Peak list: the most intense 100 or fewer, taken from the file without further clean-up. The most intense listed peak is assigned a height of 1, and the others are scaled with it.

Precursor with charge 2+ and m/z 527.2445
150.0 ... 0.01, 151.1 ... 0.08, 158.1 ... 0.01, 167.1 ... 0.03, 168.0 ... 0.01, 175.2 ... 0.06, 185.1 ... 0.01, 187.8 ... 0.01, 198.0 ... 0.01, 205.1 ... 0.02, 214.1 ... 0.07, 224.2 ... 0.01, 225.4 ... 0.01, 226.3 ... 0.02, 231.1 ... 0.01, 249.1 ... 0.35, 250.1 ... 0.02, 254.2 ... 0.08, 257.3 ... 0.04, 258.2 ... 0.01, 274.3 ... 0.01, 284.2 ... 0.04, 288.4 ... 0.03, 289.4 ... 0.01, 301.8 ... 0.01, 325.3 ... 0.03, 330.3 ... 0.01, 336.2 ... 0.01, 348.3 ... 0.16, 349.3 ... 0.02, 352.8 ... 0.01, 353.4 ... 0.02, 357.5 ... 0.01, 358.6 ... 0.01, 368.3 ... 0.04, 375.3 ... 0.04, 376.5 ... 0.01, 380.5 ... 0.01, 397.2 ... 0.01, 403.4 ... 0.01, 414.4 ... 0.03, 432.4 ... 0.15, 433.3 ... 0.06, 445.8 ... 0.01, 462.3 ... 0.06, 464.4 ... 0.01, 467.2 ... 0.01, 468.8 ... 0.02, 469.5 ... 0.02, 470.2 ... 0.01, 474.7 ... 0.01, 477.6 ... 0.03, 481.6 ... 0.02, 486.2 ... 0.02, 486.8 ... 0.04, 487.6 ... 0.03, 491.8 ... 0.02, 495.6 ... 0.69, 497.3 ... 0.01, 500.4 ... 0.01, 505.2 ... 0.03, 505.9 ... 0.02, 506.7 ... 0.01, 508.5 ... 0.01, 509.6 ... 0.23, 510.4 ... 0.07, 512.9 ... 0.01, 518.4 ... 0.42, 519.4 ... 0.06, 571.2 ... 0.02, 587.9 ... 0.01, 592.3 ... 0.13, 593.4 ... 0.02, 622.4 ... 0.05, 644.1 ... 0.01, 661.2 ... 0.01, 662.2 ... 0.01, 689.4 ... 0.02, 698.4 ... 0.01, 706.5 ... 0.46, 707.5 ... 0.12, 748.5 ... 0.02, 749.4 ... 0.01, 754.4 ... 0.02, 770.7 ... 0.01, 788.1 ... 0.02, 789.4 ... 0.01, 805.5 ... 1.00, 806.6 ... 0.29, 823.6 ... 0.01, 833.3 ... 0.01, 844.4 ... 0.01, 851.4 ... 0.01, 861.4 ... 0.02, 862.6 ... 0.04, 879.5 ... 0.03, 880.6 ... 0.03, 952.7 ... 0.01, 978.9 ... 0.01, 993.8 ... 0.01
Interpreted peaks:
y1	175.2
y2	288.4
y3	375.3
y4	432.4
y5	592.3
y6	706.5
y7	805.5
b2	249.1
b3	348.3
b4	462.3
b5	622.4
b8	879.5
y4-H2O	414.4
precursor-H2O^2	518.4
y3 isotope	376.5
y4 isotope	433.3
y5 isotope	593.4
y6 isotope	707.5
y7 isotope	806.6
Shortlist:
1. TM[Oxidation]VNC[Carbamidomethyl]GSLR [99%]
Mods: oxidation on M2 and carbamidomethylation on C5
Elemental formula: C40H72N14O15S2
Calculated monoisotopic mass: 1052.4743 Da
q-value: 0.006
Peptide ends: one end was not made by the enzyme

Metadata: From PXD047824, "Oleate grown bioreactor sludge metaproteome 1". Experimental condition: organism: bioreactor sludge microbial community; material: anaerobic bioreactor sludge; treatment: oleate (C18:1); medium: oleate; extract: SDS-PAGE gel fraction, trypsin digest; method: nanoLC-MS/MS, LTQ-Orbitrap. Digestion enzyme: trypsin. Fragmentation was done with CID. Fragment masses are of low resolution, good to about 0.5 m/z.